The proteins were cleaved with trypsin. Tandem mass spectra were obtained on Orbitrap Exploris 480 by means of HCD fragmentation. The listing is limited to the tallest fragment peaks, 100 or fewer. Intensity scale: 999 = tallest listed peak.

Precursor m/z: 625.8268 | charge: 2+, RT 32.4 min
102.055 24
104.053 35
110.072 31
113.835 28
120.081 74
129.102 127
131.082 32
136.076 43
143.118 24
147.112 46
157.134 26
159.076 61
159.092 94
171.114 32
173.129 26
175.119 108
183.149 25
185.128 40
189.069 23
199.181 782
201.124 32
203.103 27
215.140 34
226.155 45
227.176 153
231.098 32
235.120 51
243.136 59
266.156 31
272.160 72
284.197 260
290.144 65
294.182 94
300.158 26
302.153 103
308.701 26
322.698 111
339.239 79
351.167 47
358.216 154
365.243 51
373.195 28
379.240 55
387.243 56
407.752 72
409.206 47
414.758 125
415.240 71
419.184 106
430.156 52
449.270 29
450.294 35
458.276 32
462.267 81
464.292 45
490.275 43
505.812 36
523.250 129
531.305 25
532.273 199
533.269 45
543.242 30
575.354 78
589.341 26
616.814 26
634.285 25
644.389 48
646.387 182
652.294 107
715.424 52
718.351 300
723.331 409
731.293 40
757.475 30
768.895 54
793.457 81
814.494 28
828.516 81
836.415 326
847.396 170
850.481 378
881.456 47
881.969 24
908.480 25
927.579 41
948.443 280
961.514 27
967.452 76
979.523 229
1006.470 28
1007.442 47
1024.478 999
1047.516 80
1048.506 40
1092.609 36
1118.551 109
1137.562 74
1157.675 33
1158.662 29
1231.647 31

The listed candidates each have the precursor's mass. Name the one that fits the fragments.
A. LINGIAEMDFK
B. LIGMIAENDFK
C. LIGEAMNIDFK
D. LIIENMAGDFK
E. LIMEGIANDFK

LIGMIAENDFK, labeled B.

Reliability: 0.99
Matched peaks: 102.06 is Imm-E | 104.05 is Imm-M | 120.08 is Imm-F | 129.10 is y1-H2O | 143.12 is IG-CO internal | 147.11 is y1 | 157.13 is IA-CO internal | 171.11 is IG internal | 185.13 is IA internal | 189.07 is GM internal | 199.18 is a2 | 227.18 is b2 | 284.20 is b3 | 294.18 is y2 | 302.15 is IGM internal | 387.24 is a4 | 409.21 is y3 | 415.24 is b4 | 430.16 is AEND internal | 523.25 is y4 | 634.29 is y5-H2O | 652.29 is y5 | 723.33 is y6 | 836.42 is y7 | 967.45 is y8 | 1006.47 is y9-H2O | 1007.44 is y9-NH3 | 1024.48 is y9 | 1137.56 is y10
Probable second peptide in the scan: LPKPHALAVTEWLEDR [z=3] - 175.12 is y1 | 290.14 is y2 | 339.24 is b3 | 532.27 is y4 | 644.39 is b6 | 718.35 is y5 | 757.48 is b7 | 847.40 is y6 | 927.58 is b9 | 948.44 is y7 | 1047.52 is y8 | 1118.55 is y9 | 1157.68 is b11